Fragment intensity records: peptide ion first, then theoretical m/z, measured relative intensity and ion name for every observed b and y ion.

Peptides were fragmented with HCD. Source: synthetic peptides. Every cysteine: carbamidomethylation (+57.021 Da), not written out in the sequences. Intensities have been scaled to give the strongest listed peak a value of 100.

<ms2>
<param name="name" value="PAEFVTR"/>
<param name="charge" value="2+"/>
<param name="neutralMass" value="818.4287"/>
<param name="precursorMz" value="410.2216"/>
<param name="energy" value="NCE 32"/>
<mz>169.097 175.119 276.167 298.140 375.235 522.303 651.346 722.383</mz>
<intensity>26 11 6 8 9 35 64 100</intensity>
<ion>"b2" "y1" "y2" "b3" "y3" "y4" "y5" "y6"</ion>
</ms2>

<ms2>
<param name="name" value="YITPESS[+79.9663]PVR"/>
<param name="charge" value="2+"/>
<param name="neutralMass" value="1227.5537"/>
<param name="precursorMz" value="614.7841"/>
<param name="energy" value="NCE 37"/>
<mz>175.119 277.155 371.240 378.202 426.187 625.271 851.366 952.414</mz>
<intensity>87 100 81 19 48 13 58 16</intensity>
<ion>"y1" "b2" "y3" "b3" "y7++" "y5" "y7" "y8"</ion>
</ms2>

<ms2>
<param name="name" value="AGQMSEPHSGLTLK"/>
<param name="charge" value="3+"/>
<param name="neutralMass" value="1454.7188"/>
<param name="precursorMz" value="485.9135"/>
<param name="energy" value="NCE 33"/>
<mz>129.066 147.113 257.124 260.197 361.245 378.224 426.751 491.272 531.350 534.788 600.308 618.382 692.848 755.441 852.494 981.536 1068.568 1199.609</mz>
<intensity>35 35 23 9 6 26 100 3 9 31 37 33 7 12 58 4 12 4</intensity>
<ion>"b2" "y1" "b3" "y2" "y3" "y7++" "y8++" "y9++" "y5" "y10++" "y11++" "y6" "y13++" "y7" "y8" "y9" "y10" "y11"</ion>
</ms2>

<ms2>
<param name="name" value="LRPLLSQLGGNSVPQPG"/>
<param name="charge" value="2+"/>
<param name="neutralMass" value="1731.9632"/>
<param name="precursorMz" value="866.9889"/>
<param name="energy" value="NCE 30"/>
<mz>173.092 270.192 301.151 398.203 480.329 497.272 575.341 593.413 618.857 668.391 680.445 716.917 780.946 808.504 921.588 978.609 1035.631 1149.674 1236.706 1335.774 1560.886</mz>
<intensity>46 5 1 55 1 2 2 4 11 4 1 2 3 3 6 2 2 3 6 100 16</intensity>
<ion>"y2" "b2" "y3" "y4" "b4" "y5" "b11++" "b5" "b12++" "b13++" "b6" "b14++" "b15++" "b7" "b8" "b9" "b10" "b11" "b12" "b13" "b15"</ion>
</ms2>

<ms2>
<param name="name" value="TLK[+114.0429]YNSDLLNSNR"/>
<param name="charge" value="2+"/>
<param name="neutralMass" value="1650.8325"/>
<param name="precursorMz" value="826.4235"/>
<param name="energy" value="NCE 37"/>
<mz>175.119 215.139 289.162 376.194 457.277 490.237 603.321 716.405 831.432 918.464 1032.507 1195.570 1437.708</mz>
<intensity>19 4 7 15 36 25 22 57 18 35 73 100 13</intensity>
<ion>"y1" "b2" "y2" "y3" "b3" "y4" "y5" "y6" "y7" "y8" "y9" "y10" "y11"</ion>
</ms2>

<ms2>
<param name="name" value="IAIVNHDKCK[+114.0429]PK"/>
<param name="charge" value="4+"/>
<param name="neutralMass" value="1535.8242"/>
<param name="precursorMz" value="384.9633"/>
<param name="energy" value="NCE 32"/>
<mz>147.113 185.128 244.166 298.213 351.183 413.880 445.232 446.256 451.575 486.303 513.761 570.783 620.317 646.334 647.340 676.859 774.429 889.456 1026.515 1140.558</mz>
<intensity>11 29 78 1 11 2 4 6 3 14 64 61 100 24 5 16 25 37 12 2</intensity>
<ion>"y1" "b2" "y2" "b3" "b9+++" "y9+++" "y6++" "b8++" "y10+++" "y3" "y7++" "y8++" "y9++" "y4" "b10++" "y10++" "y5" "y6" "y7" "y8"</ion>
</ms2>

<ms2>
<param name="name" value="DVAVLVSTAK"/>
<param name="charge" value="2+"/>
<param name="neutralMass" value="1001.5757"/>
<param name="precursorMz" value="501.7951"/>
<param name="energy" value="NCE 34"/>
<mz>147.113 215.103 218.150 286.140 319.198 385.208 406.230 498.292 505.298 618.382 717.451 788.488</mz>
<intensity>10 100 12 67 18 11 48 1 44 83 45 97</intensity>
<ion>"y1" "b2" "y2" "b3" "y3" "b4" "y4" "b5" "y5" "y6" "y7" "y8"</ion>
</ms2>

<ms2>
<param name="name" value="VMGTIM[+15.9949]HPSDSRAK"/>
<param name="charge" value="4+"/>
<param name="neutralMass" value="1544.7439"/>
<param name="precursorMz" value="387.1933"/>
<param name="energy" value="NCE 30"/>
<mz>147.113 218.150 231.116 231.145 380.701 420.212 449.230 461.283 522.748 576.310 579.290 629.814 658.325 663.342 760.395 897.454</mz>
<intensity>22 4 7 19 41 3 31 33 36 9 19 4 18 22 100 15</intensity>
<ion>"y1" "y2" "b2" "y4++" "y7++" "y11+++" "y8++" "y4" "y9++" "y5" "y10++" "y11++" "y12++" "y6" "y7" "y8"</ion>
</ms2>

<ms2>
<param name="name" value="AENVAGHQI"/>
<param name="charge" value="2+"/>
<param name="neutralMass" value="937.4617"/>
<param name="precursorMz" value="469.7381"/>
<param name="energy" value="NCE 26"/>
<mz>132.102 201.087 260.160 312.677 315.130 369.698 397.219 404.191 414.198 434.220 454.241 485.235 525.278 624.346 679.316 738.389 807.374 867.432</mz>
<intensity>2 48 5 2 45 5 11 1 14 2 33 3 100 25 1 65 2 2</intensity>
<ion>"y1" "b2" "y2" "y6++" "b3" "y7++" "y3" "b8++" "b4" "y8++" "y4" "b5" "y5" "y6" "b7" "y7" "b8" "y8"</ion>
</ms2>

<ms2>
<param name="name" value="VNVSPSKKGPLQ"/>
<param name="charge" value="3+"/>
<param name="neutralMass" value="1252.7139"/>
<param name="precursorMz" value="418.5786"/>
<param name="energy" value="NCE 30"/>
<mz>147.076 214.119 313.187 357.213 379.232 400.219 414.235 427.758 471.274 520.809 542.330 577.830 670.425 757.457 854.509 941.541</mz>
<intensity>69 75 10 6 4 4 7 100 84 30 17 79 9 16 62 38</intensity>
<ion>"y1" "b2" "b3" "y3" "y7++" "b4" "y4" "y8++" "y9++" "y10++" "y5" "y11++" "y6" "y7" "y8" "y9"</ion>
</ms2>